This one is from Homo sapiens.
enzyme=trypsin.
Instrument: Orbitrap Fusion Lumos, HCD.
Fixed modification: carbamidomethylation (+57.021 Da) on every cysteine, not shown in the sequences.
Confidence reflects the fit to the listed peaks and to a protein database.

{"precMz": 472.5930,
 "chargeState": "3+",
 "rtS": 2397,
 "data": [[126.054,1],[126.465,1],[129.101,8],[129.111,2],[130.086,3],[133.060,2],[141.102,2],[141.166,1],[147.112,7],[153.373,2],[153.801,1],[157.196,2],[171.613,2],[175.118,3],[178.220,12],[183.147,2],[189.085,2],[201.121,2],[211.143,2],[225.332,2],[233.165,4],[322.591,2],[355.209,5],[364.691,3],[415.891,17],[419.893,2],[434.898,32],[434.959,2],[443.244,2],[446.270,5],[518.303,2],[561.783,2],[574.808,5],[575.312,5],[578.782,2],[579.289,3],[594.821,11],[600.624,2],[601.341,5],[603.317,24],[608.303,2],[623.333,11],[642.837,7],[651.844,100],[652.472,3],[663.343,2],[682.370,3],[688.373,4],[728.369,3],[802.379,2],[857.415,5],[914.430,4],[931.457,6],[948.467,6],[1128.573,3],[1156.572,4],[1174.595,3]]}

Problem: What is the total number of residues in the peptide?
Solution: It has 11 residues.

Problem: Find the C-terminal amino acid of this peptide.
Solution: Lysine, K.

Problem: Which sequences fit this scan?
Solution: IPTRPFEEGK(+114.04)K
Reliability: 99%
Alternative assignments: none close

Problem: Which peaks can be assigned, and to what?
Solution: 129.101 -> y1-18; 130.086 -> y1-17; 147.112 -> y1; 183.147 -> a2; 211.143 -> b2; 355.209 -> internal PTR; 434.898 -> y10^3; 446.270 -> y3; 575.312 -> y4; 603.317 -> y9^2; 642.837 -> y10-18^2; 651.844 -> y10^2; 728.369 -> internal PTRPFE; 931.457 -> y7-17; 948.467 -> y7